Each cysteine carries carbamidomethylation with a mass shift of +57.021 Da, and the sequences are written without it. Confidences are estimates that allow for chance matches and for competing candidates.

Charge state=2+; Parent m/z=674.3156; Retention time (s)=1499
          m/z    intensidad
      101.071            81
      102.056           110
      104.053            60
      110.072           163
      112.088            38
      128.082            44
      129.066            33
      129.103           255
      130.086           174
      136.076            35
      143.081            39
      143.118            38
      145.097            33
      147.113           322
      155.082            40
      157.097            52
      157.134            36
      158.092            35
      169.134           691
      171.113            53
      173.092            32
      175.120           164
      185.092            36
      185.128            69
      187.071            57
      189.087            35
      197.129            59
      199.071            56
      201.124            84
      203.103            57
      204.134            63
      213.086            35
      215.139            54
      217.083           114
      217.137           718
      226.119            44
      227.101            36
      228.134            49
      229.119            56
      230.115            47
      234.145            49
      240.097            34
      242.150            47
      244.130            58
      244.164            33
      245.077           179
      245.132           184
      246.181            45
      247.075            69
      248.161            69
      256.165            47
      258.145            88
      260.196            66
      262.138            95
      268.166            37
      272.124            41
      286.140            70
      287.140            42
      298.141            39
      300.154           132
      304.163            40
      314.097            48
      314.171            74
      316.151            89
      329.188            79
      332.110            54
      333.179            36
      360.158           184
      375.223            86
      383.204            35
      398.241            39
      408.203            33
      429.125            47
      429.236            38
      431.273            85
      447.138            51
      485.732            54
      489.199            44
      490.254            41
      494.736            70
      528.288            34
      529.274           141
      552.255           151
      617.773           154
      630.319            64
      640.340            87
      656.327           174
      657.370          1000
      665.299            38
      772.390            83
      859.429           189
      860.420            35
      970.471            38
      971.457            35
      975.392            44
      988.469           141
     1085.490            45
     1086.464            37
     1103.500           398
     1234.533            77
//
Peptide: LMDESDPERQK (high)
PTMs: none
Molecular formula: C54H90N16O22S
Monoisotopic mass: 1346.6136 Da
Precursor mass error: +2.2 ppm
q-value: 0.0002
From protein: PAT complex subunit CCDC47 (ccdc-47, Q23382)
Location: 408-418
Precursor neutral mass: 1346.617 Da
Stretches of unproven order: P7-E8, R9-Q10
Annotated peaks: 101.071 (immonium Q); 102.056 (immonium E); 104.053 (immonium M); 112.088 (immonium R-NH3); 129.103 (y1-H2O+); 130.086 (y1-NH3+); 147.113 (y1+); 185.092 (internal DP-CO); 189.087 (internal ES-CO); 199.071 (internal ES-H2O); 213.086 (internal DP); 217.083 (internal ES); 217.137 (a2+); 227.101 (internal PE); 245.077 (internal DE); 245.132 (b2+); 247.075 (internal MD); 258.145 (y2-NH3+); 314.097 (internal DES-H2O); 329.188 (y5++); 332.110 (internal DES); 360.158 (b3+); 383.204 (internal PER); 431.273 (y3+); 447.138 (internal DESD); 485.732 (y8-H2O++); 489.199 (b4+); 494.736 (y8++); 552.255 (y9++); 617.773 (y10++); 640.340 (y5-NH3+); 657.370 (y5+); 665.299 (precursor-H2O++); 772.390 (y6+); 859.429 (y7+); 970.471 (y8-H2O+); 971.457 (y8-NH3+); 988.469 (y8+); 1085.490 (y9-H2O+); 1086.464 (y9-NH3+); 1103.500 (y9+); 1234.533 (y10+)

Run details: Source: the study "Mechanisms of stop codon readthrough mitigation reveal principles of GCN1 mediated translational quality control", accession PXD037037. Species listed for the study: Caenorhabditis elegans and Homo sapiens. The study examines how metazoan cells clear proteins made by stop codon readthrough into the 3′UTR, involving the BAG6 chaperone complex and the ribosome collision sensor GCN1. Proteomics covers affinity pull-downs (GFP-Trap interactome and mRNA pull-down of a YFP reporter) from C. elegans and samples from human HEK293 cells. Digestion protease: trypsin. Recorded with HCD fragmentation (instrument: Q Exactive HF).